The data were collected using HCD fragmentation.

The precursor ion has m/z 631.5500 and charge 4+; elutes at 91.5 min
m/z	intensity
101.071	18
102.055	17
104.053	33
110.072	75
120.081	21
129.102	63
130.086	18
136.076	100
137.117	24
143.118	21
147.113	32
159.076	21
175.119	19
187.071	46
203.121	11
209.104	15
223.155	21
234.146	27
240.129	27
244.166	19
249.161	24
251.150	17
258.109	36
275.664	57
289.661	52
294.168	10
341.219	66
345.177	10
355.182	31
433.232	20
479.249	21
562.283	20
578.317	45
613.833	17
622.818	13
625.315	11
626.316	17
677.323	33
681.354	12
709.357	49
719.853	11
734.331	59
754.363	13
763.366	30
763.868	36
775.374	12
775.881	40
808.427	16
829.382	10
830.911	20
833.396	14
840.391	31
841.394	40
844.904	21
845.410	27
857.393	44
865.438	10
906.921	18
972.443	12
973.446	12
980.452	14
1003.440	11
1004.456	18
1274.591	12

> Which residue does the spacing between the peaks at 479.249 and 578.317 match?
Gap: 99.068 | Match: valine (V) | Residue mass: 99.068

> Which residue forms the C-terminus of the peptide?
Lysine (K).

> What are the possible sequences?
1. RHQGVMVGM(+15.99)GQKDSYVGDEAQSK (near certain)

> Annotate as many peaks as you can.
immonium Q 101.071
immonium E 102.055
immonium M 104.053
immonium H 110.072
y(1)-H2O 129.102
y(1)-NH3 130.086
immonium Y 136.076
y(1) 147.113
y(2) 234.146
b(4) 2+ 240.129
b(5) 2+ 289.661
b(2) 294.168
y(3)-NH3 345.177
b(6) 2+ 355.182
b(4) 479.249
y(5) 562.283
b(5) 578.317
y(6) 677.323
b(6) 709.357
y(7) 734.331
b(7) 808.427
y(8) 833.396
b(8) 865.438
b(18)-H2O 2+ 972.443
y(18) 2+ 973.446